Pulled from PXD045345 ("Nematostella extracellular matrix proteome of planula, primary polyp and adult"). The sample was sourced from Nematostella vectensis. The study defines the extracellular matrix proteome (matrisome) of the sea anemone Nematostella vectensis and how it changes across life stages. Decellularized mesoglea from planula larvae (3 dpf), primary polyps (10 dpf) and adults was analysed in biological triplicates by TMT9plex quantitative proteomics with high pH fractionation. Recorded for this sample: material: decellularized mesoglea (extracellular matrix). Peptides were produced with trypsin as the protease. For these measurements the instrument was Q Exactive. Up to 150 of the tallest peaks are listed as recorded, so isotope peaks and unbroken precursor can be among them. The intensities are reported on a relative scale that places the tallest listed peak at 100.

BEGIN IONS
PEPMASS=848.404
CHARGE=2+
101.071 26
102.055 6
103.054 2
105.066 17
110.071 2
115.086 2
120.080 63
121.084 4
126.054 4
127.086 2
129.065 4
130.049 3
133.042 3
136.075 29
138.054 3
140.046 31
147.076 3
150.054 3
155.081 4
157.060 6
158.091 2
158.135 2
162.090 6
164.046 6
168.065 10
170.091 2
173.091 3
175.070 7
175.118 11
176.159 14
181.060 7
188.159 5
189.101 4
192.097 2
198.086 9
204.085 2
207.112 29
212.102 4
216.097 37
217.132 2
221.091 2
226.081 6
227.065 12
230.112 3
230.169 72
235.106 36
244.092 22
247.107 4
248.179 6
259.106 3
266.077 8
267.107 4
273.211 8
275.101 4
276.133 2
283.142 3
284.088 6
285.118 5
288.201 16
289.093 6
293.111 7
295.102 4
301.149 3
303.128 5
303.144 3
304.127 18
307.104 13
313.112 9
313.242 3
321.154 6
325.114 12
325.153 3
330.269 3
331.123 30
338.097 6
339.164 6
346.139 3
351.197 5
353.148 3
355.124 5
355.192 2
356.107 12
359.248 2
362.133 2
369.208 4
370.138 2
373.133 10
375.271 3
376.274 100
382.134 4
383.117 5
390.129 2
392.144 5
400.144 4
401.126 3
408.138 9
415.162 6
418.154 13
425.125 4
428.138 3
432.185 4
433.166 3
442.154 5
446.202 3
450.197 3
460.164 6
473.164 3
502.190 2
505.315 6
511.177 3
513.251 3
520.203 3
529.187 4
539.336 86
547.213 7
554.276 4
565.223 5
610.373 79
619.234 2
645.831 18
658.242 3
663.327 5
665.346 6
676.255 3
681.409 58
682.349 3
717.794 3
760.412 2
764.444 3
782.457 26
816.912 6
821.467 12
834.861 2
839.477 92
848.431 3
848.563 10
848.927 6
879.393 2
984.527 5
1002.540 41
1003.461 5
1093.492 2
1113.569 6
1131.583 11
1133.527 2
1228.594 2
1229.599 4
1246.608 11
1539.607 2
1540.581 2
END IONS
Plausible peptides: {"FSSQDEYGTAAYK(+229.16)": 0.99}
Chemical formula: C73[13C]4H111N16[15N]O26 | Calculated monoisotopic mass: 1694.7991 Da | Matched intensity: 68% | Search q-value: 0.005 | Observed mass: 1694.793 Da | Stretches of unproven order: F1-S2, S3-Q4
Ions assigned: 101.071 is imm Q | 102.055 is imm E | 120.080 is imm F | 121.084 is imm F isotope | 136.075 is imm Y | 147.076 is internal SS-28 | 155.081 is internal TA-18 | 157.060 is internal SS-18 | 173.091 is internal TA | 175.070 is internal SS | 198.086 is internal SQ-18 | 207.112 is a2 | 212.102 is internal GTA-18 | 216.097 is internal SQ | 221.091 is internal YG | 230.112 is internal GTA | 230.169 is cleaved tag | 235.106 is b2 | 244.092 is internal QD | 275.101 is internal EY-18 | 285.118 is internal SSQ-18 | 293.111 is internal EY | 301.149 is internal GTAA | 303.128 is internal SSQ | 304.127 is b3-18 | 313.112 is internal SQD-18 | 331.123 is internal SQD | 355.124 is internal QDE-18 | 359.248 is y1-17 | 373.133 is internal QDE | 376.274 is y1 | 390.129 is internal DEY-18 | 408.138 is internal DEY | 418.154 is internal SSQD | 432.185 is b4-18 | 433.166 is b4-17 | 450.197 is b4 | 460.164 is internal SQDE | 539.336 is y2 | 547.213 is b5-18 | 565.223 is b5 | 610.373 is y3 | 676.255 is b6-18 | 681.409 is y4 | 764.444 is y5-18 | 782.457 is y5 | 821.467 is y6-18 | 839.477 is y6 | 984.527 is y7-18 | 1002.540 is y7 | 1113.569 is y8-18 | 1131.583 is y8 | 1228.594 is y9-18 | 1246.608 is y9